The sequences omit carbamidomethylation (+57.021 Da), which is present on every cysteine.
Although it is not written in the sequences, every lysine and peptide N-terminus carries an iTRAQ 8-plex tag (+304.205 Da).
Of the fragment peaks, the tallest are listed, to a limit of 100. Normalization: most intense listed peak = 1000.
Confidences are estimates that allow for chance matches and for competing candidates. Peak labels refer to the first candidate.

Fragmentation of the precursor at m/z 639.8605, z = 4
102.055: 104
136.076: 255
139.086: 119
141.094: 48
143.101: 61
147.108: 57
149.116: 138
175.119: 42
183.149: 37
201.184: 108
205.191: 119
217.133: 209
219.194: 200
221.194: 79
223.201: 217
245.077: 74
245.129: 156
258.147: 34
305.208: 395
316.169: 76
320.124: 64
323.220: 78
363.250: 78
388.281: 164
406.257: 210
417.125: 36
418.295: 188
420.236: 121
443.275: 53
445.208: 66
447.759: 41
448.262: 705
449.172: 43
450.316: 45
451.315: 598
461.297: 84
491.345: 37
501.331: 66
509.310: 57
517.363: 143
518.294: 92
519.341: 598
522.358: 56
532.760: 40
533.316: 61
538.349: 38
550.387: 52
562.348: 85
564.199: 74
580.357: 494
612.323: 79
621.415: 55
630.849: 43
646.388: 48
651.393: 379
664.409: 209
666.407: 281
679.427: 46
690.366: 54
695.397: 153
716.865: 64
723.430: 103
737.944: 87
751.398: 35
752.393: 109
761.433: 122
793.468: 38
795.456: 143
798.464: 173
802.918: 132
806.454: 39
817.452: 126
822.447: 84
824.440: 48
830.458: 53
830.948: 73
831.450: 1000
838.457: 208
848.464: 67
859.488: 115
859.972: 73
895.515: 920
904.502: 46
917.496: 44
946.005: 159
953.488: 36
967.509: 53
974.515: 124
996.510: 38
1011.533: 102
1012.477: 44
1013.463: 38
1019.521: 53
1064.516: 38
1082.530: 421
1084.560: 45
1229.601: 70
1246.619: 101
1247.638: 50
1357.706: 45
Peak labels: {"102.055": "immonium E", "217.133": "internal PF-CO", "245.077": "internal DE", "245.129": "internal PF", "305.208": "tag ion", "320.124": "internal FGD", "406.257": "b1", "417.125": "internal GDED", "443.275": "y6+++", "445.208": "internal PFAE", "448.262": "y5++", "451.315": "y1", "491.345": "a2", "501.331": "b2-H2O", "519.341": "b2", "562.348": "y2-H2O", "580.357": "y2", "651.393": "y3", "664.409": "y6++", "666.407": "b3", "695.397": "internal DFK", "723.430": "b4", "737.944": "y7++", "795.456": "y8++", "798.464": "y4", "822.447": "b9-H2O++", "824.440": "internal EDFK", "831.450": "b9++", "838.457": "b5", "859.972": "y9++", "895.515": "y5", "917.496": "y10++", "946.005": "y11++", "967.509": "b6", "1064.516": "b7-H2O", "1082.530": "b7", "1229.601": "b8"}
Shortlist:
- TLFGDEDFKPFAEK 99%
Mods: only the fixed ones | Molecular formula: C98[13C]21H182N25[15N]3O33 | Calculated mass: 2555.4040 Da | Intensity explained: 63% | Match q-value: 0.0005 | From protein: Plant heme peroxidase family profile domain-containing protein (PHATRDRAFT_47395, B7G386) | Protein's organism: Phaeodactylum tricornutum | Precursor neutral mass: 2555.413 Da | Residues whose order the peaks leave open: none

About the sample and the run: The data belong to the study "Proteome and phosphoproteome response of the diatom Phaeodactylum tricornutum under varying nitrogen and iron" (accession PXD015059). Sample from Phaeodactylum tricornutum. Recorded for this sample: material: cells. The protease used was trypsin. Data acquired on LTQ Orbitrap Velos.